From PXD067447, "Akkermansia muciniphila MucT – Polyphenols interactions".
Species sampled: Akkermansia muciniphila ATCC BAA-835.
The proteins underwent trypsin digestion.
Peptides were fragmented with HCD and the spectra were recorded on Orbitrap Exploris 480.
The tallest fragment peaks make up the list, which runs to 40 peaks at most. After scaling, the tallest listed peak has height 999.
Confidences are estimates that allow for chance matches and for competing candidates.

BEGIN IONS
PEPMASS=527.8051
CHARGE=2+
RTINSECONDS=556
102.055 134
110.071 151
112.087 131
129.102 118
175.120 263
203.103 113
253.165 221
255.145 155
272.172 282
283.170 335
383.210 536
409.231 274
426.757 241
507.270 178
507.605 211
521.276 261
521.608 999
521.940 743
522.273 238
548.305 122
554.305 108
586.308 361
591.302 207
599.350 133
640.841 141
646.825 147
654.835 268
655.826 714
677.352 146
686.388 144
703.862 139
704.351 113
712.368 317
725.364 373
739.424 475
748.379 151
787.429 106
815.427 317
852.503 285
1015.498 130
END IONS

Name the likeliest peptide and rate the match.
TTIGKELHR, probability 99%

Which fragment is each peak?
102.055 is E immonium; 110.071 is H immonium; 112.087 is R-NH3 immonium; 175.120 is y1; 203.103 is b2; 426.757 is y7++; 554.305 is y4; 739.424 is y6; 852.503 is y7
Probably mixed in: IRESLSEAERHPR/3 at m/z 527.28, with 272.172 is y2; 409.231 is y3; 599.350 is b5; 686.388 is b6; 815.427 is b7